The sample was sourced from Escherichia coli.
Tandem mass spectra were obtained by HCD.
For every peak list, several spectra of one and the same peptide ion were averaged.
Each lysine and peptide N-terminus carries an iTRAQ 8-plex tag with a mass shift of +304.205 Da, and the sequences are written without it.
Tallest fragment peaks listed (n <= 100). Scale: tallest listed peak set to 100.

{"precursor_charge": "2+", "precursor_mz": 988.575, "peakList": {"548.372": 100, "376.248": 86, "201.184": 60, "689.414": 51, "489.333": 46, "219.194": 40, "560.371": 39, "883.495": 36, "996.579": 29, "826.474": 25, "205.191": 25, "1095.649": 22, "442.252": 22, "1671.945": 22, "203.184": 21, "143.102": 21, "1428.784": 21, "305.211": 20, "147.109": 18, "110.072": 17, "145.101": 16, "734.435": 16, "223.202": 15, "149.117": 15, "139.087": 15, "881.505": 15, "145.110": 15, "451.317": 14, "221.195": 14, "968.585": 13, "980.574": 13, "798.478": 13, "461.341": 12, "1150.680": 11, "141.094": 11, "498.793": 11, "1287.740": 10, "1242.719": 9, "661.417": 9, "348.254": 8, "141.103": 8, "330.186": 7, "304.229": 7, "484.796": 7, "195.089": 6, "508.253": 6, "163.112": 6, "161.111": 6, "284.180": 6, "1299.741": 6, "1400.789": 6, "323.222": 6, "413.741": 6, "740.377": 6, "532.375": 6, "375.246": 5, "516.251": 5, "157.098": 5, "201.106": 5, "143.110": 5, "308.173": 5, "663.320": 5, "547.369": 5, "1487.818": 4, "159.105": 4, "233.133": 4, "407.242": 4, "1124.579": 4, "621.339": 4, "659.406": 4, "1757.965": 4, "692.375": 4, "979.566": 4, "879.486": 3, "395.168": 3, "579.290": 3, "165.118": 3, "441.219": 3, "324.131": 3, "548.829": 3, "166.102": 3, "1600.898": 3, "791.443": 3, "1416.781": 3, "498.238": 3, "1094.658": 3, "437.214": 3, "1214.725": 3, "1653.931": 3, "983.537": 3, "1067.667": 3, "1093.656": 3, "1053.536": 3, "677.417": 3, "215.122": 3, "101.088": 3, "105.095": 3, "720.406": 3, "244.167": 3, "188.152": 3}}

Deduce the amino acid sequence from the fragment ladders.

The precursor at m/z 988.575, charge 2+, has a neutral mass of 1975.135 Da.

y series, C-terminal end first, starting from the mass of water plus a proton (19.018):
y1 451.317: +432.299 = K(+304.21)
y2 548.372: +97.055 = P
y3 677.417: +129.045 = E
y4 734.435: +57.018 = G
y5 881.505: +147.070 = F
y6 980.574: +99.069 = V
y7 1093.656: +113.082 = L/I
y8 1150.680: +57.024 = G
y9 1287.740: +137.060 = H
y10 1416.781: +129.041 = E
y11 1487.818: +71.037 = A
y12 1600.898: +113.080 = L/I
MH+ exceeds the last y ion by 375.24, corresponding to A with the terminal +304.21

b series (read from the N-terminus; start 1.007, a proton):
b1 376.248: +375.241 = A with the terminal +304.21
b2 489.333: +113.085 = L/I
b3 560.371: +71.038 = A
b4 689.414: +129.043 = E
b5 826.474: +137.060 = H
b6 883.495: +57.021 = G
b7 996.579: +113.084 = L/I
b8 1095.649: +99.070 = V
b9 1242.719: +147.070 = F
b10 1299.741: +57.022 = G
b11 1428.784: +129.043 = E
End of the b ladder to MH+ - H2O: 529.35 = a gap consistent with K(+304.21) + P

matched_peptide = ALAEHGIVFGEPK; calculated_mass = 1975.135 Da. The mass differences alone cannot distinguish L from I.

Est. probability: 0.99
Explained peaks: 110.072 imm. H | 195.089 HG internal | 305.211 tag ion | 308.173 HGI internal | 324.131 EHG internal | 348.254 a1 | 376.248 b1 | 395.168 AEHG internal | 407.242 HGIV internal | 437.214 EHGI internal | 442.252 b6++ | 451.317 y1 | 461.341 a2 | 489.333 b2 | 498.793 b7++ | 532.375 a3 | 548.372 y2 | 560.371 b3 | 659.406 y3-H2O | 661.417 a4 | 677.417 y3 | 689.414 b4 | 734.435 y4 | 798.478 a5 | 826.474 b5 | 881.505 y5 | 883.495 b6 | 968.585 a7 | 979.566 precursor-H2O++ | 980.574 y6 | 996.579 b7 | 1067.667 a8 | 1093.656 y7 | 1094.658 y7 isotope | 1095.649 b8 | 1150.680 y8 | 1214.725 a9 | 1242.719 b9 | 1287.740 y9 | 1299.741 b10 | 1400.789 a11 | 1416.781 y10 | 1428.784 b11 | 1487.818 y11 | 1600.898 y12